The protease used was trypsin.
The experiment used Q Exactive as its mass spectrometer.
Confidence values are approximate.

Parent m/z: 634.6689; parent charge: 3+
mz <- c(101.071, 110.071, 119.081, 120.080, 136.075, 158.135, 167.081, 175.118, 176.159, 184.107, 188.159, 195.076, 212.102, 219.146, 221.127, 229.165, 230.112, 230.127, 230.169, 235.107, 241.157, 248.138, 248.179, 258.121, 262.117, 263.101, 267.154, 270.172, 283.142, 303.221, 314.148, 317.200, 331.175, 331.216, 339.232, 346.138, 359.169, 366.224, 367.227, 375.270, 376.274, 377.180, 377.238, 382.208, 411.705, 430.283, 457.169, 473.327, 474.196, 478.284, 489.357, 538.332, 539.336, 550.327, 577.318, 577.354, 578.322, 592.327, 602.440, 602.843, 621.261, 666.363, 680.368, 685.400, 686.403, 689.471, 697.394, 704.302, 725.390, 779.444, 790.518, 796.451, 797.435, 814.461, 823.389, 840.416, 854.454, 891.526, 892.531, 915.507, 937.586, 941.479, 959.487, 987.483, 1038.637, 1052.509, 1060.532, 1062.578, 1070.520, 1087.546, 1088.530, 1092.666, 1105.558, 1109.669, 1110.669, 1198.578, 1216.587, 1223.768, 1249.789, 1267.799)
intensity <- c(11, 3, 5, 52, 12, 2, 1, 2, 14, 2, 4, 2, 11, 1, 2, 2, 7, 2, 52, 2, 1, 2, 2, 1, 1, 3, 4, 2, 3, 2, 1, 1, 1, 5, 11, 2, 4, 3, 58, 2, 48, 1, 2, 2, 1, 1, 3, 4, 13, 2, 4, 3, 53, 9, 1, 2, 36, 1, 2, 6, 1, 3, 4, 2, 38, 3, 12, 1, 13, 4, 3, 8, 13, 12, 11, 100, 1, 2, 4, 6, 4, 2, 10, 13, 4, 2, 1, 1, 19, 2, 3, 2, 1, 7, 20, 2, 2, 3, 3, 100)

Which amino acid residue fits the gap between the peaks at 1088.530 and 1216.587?
They sit 128.057 apart, and that matches glutamine (Q) (residue mass 128.059).

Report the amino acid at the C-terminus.
K (lysine).

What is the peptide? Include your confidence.
(tmt)-HPNFDFTQFYK(tmt)
Chance of being right: 0.99

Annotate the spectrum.
376.274  y1
539.336  y2
270.172  y2++
686.403  y3
814.461  y4
915.507  y5
1062.578  y6
367.227  b1
578.322  b3
725.390  b4
840.416  b5
987.483  b6
1088.530  b7
1216.587  b8
796.451  y4-H2O
797.435  y4-NH3
823.389  b5-NH3
411.705  b5-H2O++
1070.520  b7-H2O
1198.578  b8-H2O
339.232  a1
550.327  a3
697.394  a4
959.487  a6
1060.532  a7
184.107  int PN-CO
212.102  int PN
230.112  int TQ
235.107  int FD-CO
262.117  int NF
263.101  int FD
359.169  int PNF
377.180  int FTQ
474.196  int PNFD
621.261  int PNFDF
101.071  imm Q
110.071  imm H
120.080  imm F
136.075  imm Y
230.169  intact tag

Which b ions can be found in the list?
b1, b3, b4, b5, b6, b7 and b8.

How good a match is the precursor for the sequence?
Referenced to the computed m/z of 634.6699, the error is -1.5 ppm.

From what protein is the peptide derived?
Alanine--glyoxylate aminotransferase (NEMVEDRAFT_v1g170730, A7SHM7), residues 357 to 367.

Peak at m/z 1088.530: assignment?
The peak at m/z 1088.530 is b7: the first 7 residues (HPNFDFT), charge 1+.